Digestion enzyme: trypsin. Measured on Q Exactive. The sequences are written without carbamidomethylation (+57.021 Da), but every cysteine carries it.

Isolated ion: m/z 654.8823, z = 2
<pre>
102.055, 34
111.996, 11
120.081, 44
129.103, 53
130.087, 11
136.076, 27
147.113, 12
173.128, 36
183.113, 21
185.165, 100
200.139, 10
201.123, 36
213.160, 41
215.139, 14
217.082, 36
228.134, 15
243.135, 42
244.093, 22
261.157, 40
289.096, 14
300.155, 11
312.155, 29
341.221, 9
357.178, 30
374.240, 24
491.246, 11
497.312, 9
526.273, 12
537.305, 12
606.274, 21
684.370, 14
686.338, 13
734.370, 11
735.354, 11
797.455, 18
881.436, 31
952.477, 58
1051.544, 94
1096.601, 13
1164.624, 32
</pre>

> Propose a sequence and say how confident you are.
IVEAVLFYLNK
Reliability: 0.99

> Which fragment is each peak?
a2	185.17
y1-H2O	129.10
imm. F	120.08
b2	213.16
y2	261.16
imm. E	102.06
imm. Y	136.08
y3	374.24
y6	797.46
y5	684.37
y9	1096.60
y4	537.31
y1	147.11
internal-VEA	300.16
y1-NH3	130.09
Looks chimeric with: ISELENLIVAFKDDQTK (3+, m/z 655.02): b2 201.12, y4 491.25, y5 606.27, b6 686.34, y6 734.37, y7 881.44, y8 952.48, y9 1051.54, y10 1164.62